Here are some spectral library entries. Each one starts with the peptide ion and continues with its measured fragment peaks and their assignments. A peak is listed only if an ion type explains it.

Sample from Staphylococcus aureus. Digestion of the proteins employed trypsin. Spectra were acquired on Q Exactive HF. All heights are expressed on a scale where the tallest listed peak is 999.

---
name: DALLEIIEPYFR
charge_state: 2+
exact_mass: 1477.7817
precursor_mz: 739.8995
Mz: [102.055,120.081,136.076,157.133,158.093,159.076,175.119,185.128,187.071,199.180,215.139,227.175,233.128,243.134,261.123,272.160,300.156,305.161,356.218,413.240,542.281,565.277,582.303,711.343,824.430,937.517,1048.550,1066.557,1179.633]
y: [103,411,645,126,108,227,537,142,692,187,237,154,90,356,110,117,742,105,137,179,121,240,999,205,521,426,103,594,165]
ion: ["E immonium","F immonium","Y immonium","internal AL-CO","y1-NH3","a2","y1","internal AL","b2","internal LL-CO","internal LE-CO","internal LL","internal PY-CO","internal LE","internal PY","a3","b3","y2-NH3","internal LLE","b4","b5","y4-NH3","y4","y5","y6","y7","y8-H2O","y8","y9"]
Estimated probability: 0.99

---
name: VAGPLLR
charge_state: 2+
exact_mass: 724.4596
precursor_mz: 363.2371
Mz: [70.066,72.081,86.097,101.072,112.087,127.087,129.066,143.118,155.082,158.093,171.113,175.119,183.149,211.144,226.119,228.134,249.674,268.166,271.176,278.184,288.203,339.203,381.250,401.287,481.312,498.340,538.334,555.361,626.398]
y: [158,999,131,11,15,89,12,417,100,24,183,231,54,32,36,20,106,70,51,11,65,24,12,97,22,69,29,256,142]
ion: ["P immonium","V immonium","L/I immonium","internal AG-CO","R-NH3 immonium","internal GP-CO","internal AG","a2","internal GP","y1-NH3","b2","y1","internal PL-CO","internal PL","internal AGP","b3","y4^2","internal GPL","y2-NH3","y5^2","y2","internal AGPL","internal GPLL","y3","y4-NH3","y4","y5-NH3","y5","y6"]
Estimated probability: 0.99

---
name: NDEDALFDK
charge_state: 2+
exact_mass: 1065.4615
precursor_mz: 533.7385
Mz: [84.045,84.081,86.097,87.056,88.040,102.056,120.081,129.103,130.087,147.113,202.082,213.051,230.078,262.140,300.156,316.115,409.208,522.296,593.329,708.355]
y: [211,353,999,187,229,190,565,406,246,361,132,81,93,289,62,72,303,93,105,91]
ion: ["E-H2O immonium","K-NH3 immonium","L/I immonium","a1","D immonium","E immonium","F immonium","y1-H2O","y1-NH3","y1","a2","b2-NH3","b2","y2","internal DAL","internal EDA","y3","y4","y5","y6"]
Estimated probability: 0.99

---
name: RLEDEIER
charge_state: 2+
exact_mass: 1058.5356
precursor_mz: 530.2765
Mz: [84.045,86.097,102.056,112.087,157.109,158.093,175.119,287.135,399.235,417.246,497.237,514.262,521.762,546.289,626.278,643.305,756.389,790.358,857.437,885.433,903.442]
y: [92,999,138,152,71,167,760,71,62,96,107,274,269,168,98,270,73,61,71,66,110]
ion: ["E-H2O immonium","L/I immonium","E immonium","R-NH3 immonium","y1-H2O","y1-NH3","y1","y2-NH3","b3","y3","b4-NH3","b4","prec-NH3^2","y4","b5-NH3","b5","b6","y6","a7","b7","y7"]
Estimated probability: 0.99